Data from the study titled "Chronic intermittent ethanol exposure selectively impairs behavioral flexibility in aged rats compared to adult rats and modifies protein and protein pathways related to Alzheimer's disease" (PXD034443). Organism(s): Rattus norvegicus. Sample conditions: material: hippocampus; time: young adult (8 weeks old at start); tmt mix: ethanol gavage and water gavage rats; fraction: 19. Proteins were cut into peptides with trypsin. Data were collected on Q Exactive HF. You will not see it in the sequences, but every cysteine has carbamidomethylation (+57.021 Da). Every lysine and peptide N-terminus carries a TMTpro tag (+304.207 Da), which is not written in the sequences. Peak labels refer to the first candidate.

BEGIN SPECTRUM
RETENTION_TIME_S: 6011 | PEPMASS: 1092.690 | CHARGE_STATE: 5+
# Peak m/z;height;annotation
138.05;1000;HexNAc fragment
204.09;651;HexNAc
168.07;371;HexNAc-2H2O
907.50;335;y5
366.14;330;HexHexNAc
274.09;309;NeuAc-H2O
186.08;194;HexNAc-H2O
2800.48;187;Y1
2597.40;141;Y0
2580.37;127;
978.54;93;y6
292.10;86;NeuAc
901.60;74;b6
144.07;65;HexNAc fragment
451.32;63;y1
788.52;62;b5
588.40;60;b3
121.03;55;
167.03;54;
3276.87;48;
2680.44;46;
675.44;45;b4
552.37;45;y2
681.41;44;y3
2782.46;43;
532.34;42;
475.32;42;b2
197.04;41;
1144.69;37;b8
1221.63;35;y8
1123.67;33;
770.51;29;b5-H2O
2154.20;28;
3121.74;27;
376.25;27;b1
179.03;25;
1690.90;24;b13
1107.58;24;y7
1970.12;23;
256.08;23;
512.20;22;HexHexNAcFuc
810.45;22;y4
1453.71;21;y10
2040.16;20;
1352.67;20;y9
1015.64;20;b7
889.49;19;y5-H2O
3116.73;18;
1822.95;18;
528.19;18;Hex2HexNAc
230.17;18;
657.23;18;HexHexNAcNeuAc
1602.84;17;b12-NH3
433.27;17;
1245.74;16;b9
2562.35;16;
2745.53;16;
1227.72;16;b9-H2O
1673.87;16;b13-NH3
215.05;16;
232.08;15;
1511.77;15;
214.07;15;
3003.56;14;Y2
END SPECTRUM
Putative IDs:
- AVISLLNETMNEAPEETK, glycosylated (about 2862 Da of glycan, composition uncertain)	0.90
Precursor neutral mass: 5458.414 Da